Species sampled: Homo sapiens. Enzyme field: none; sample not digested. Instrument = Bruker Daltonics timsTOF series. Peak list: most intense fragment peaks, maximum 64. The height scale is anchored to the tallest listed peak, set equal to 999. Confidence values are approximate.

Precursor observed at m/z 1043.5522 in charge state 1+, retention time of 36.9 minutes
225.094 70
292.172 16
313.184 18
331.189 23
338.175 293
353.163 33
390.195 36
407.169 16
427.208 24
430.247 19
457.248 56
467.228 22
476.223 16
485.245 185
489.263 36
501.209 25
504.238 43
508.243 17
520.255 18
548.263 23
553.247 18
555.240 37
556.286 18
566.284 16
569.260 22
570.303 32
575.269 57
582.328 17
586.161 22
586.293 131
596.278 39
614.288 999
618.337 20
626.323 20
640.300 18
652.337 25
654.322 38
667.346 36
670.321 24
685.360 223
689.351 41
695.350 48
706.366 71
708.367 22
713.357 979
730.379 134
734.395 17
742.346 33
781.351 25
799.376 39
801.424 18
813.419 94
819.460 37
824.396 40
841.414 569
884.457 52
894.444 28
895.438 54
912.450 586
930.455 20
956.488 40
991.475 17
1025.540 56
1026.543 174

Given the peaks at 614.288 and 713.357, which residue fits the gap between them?
The step is 99.069; valine (V) has residue mass 99.068 and matches it.

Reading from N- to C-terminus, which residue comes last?
The residue is leucine or isoleucine (L/I).

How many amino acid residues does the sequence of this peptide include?
Residues: 9.

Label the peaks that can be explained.
y3 +QAL (331.189) | y4 +V (430.247) | y6 +FE (706.366) | y7 +I (819.460) | y8 +H (956.488) | b2 +SH (225.094) | b3 +I (338.175) | b4 +F (485.245) | b5 +E (614.288) | b6 +V (713.357) | b7 +Q (841.414) | b8 +A (912.450) | y3-H2O (313.184) | y6-NH3 (689.351) | y7-H2O (801.424) | b4-H2O (467.228) | b5-H2O (596.278) | b6-H2O (695.350) | b7-NH3 (824.396) | b8-H2O (894.444) | b8-NH3 (895.438) | a4 (457.248) | a5 (586.293) | a6 (685.360) | a7 (813.419) | a8 (884.457) | parent-H2O (1025.540) | parent-NH3 (1026.543) | internal IFE (390.195) | internal IFEV (489.263) | internal FEVQ (504.238)

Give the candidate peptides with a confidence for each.
SHIFEVQAL - 0.99

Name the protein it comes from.
NFX1-type zinc finger-containing protein 1 (ZNFX1, Q9P2E3), residues 1592 to 1600.